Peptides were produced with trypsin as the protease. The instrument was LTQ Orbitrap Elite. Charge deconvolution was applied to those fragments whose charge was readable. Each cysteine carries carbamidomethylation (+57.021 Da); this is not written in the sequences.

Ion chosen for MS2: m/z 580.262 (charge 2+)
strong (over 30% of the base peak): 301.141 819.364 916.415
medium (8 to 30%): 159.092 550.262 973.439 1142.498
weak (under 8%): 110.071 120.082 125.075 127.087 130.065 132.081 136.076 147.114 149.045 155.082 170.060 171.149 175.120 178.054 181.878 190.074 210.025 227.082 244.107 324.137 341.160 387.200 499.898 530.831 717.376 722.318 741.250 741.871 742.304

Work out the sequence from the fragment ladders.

The precursor ion at m/z 580.262 carries charge 2+, so its neutral mass is 1158.509 Da.

y ions: C-terminus first, starting mass water plus a proton (19.018):
y1 175.120: +156.102 = R
y3 387.200: +212.080 = a mass that would fit D + P
y4 550.262: +163.062 = Y
y6 722.318: +172.056 = a mass that would fit D + G
y7 819.364: +97.046 = P
y8 916.415: +97.051 = P
y9 973.439: +57.024 = G
Between the last y ion and the whole peptide (MH+): 186.08 = W

Take a proton (1.007) as the start and read the b series from the N-terminus:
b2 244.107: +243.100 = a mass that would fit D + Q, or E + N, or G + W
b3 341.160: +97.053 = P

Sequence with mass gaps: WGPP<172.056>Y<212.080>R.

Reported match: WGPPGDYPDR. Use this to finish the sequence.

Gap 172.056 -> GD (172.048)
Gap 212.080 -> PD (212.080)
Its calculated mass is 1158.509 Da, and the precursor gives 1158.509.

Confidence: secure
What each peak is:
* 127.087 = GP-CO internal
* 136.076 = imm(Y)
* 155.082 = GP internal
* 159.092 = imm(W)
* 175.120 = y1
* 244.107 = b2
* 341.160 = b3
* 387.200 = y3
* 550.262 = y4
* 722.318 = y6
* 819.364 = y7
* 916.415 = y8
* 973.439 = y9